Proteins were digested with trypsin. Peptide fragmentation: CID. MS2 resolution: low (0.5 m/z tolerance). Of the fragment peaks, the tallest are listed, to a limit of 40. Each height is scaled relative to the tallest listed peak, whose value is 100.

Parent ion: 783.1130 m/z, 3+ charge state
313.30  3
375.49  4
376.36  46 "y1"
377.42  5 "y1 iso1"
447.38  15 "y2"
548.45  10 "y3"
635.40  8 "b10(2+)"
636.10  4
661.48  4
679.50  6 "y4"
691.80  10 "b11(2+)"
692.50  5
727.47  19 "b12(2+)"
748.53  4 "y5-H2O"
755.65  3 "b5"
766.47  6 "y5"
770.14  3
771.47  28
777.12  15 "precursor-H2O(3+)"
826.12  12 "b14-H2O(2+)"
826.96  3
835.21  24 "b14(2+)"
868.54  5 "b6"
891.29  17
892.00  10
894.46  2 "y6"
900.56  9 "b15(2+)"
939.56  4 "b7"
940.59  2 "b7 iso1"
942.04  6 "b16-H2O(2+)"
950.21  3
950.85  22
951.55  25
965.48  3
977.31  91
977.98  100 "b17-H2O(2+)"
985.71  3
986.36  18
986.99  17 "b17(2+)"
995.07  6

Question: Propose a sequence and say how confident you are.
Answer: [TMT6plex]-AVELLLASNEIAQSMTAK[TMT6plex]
Probability correct: 0.99

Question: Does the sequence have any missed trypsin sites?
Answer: Missed cleavages: none.

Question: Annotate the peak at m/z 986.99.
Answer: The ion at m/z 986.99 is b17(2+), corresponding to the first 17 residues (AVELLLASNEIAQSMTA), charge 2+.

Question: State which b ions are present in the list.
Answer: b5, b6, b7, b10, b11, b12, b14, b15 and b17.